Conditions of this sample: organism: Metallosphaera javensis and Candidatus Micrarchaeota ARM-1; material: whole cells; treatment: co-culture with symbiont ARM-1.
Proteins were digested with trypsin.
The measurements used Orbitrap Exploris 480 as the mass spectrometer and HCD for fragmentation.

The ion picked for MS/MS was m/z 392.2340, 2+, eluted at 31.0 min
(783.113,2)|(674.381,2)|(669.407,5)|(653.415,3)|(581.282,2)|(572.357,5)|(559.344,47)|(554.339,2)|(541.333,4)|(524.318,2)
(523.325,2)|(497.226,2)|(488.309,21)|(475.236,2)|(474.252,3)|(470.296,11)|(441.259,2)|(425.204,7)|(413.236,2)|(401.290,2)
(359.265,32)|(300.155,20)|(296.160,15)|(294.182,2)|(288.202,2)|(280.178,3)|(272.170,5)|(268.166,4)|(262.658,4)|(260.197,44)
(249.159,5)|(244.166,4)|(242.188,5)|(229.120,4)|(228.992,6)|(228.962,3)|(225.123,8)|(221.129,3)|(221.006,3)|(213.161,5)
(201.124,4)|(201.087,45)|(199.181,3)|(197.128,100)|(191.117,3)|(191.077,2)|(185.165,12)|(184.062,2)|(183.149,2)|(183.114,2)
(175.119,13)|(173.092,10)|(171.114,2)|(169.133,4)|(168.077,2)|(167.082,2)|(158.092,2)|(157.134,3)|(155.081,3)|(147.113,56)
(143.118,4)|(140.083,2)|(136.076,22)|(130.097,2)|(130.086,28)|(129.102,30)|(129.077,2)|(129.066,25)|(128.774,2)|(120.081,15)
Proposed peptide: (pyro)-QLAEIVK - likely, 65%; alternatively (pyro)-QLAEVIK - unlikely, 20%
The order of two neighbouring residues is in doubt.
Measured neutral mass: 782.453 Da
Fragment annotation (first sequence): a2 197.128, y1 147.113, y5 559.344, AE internal 201.087, y3 359.265, y1-H2O 129.102, y1-NH3 130.086, y4 488.309, b3 296.160, IV-CO internal 185.165, y4-H2O 470.296, AE-CO internal 173.092, b2 225.123, b4 425.204, IV internal 213.161, a3 268.166, y5-H2O 541.333, y5²⁺ 280.178, AEIV internal 413.236